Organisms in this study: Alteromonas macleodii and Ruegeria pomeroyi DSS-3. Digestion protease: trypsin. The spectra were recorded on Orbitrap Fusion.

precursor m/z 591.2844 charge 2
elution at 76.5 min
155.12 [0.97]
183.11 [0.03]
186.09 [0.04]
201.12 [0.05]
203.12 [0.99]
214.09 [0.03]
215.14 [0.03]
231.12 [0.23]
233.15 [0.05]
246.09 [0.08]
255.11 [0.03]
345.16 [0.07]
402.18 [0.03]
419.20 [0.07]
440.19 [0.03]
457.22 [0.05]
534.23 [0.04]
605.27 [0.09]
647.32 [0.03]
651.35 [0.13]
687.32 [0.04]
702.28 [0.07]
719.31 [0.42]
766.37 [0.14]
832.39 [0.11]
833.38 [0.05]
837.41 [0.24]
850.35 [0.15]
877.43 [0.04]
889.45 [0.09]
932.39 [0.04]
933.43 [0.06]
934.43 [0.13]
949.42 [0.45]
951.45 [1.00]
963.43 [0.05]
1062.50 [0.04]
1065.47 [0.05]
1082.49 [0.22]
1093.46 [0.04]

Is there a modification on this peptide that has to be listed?
No reportable modification.

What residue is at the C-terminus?
It is threonine (T).

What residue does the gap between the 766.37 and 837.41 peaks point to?
Subtraction gives 71.04, which matches the residue mass of alanine (A) (71.04).

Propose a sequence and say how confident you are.
VMNADRFDLT [99%]

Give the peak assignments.
186.09 = internal-NA; 203.12 = a2; 215.14 = y2-H2O; 231.12 = b2; 233.15 = y2; 246.09 = internal-MN; 345.16 = b3; 419.20 = y7^2; 457.22 = internal-NADR; 534.23 = internal-DRFD; 651.35 = y5; 687.32 = b6; 766.37 = y6; 837.41 = y7; 932.39 = b8-NH3; 934.43 = y8-NH3; 949.42 = b8; 951.45 = y8; 1062.50 = b9; 1065.47 = y9-NH3; 1082.49 = y9

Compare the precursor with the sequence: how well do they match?
Against the calculated m/z of 591.2846, the error is -0.3 ppm.

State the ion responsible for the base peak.
m/z 951.45 is due to y8, that is, the last 8 residues (NADRFDLT), charge 1+.

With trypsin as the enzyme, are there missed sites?
1, located after R6.